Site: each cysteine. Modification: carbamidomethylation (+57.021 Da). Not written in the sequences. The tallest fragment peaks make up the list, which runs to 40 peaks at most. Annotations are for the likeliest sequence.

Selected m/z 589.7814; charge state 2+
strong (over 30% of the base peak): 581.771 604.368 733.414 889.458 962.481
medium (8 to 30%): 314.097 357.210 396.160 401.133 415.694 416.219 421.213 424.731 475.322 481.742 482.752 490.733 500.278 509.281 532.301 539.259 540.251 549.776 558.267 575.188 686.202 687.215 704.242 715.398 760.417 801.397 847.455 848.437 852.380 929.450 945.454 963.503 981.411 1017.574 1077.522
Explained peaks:
* 475.322 = y4
* 604.368 = y5 +E
* 733.414 = y6 +E
* 847.455 = y7 +N
* 962.481 = y8 +D
* 481.742 = y8 2+
* 1077.522 = y9 +D
* 539.259 = y9 2+
* 575.188 = b5
* 704.242 = b6 +E
* 715.398 = y6-H2O
* 945.454 = y8-NH3
* 314.097 = b3-H2O
* 687.215 = b6-NH3
Peptide call: TDDNEESLKK
Certainty: 99%
Alternatives: -
Monoisotopic mass: 1177.5463 Da | Error: +1.7 ppm | Neutral mass: 1177.548 Da | Order not shown by the fragments: S7-K10

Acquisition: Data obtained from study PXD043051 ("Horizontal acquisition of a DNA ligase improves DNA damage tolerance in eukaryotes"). The sample derives from Adineta vaga. Sample conditions: material: whole animal soluble protein extract. Protein cleavage by trypsin. The peptides were measured on timsTOF Pro.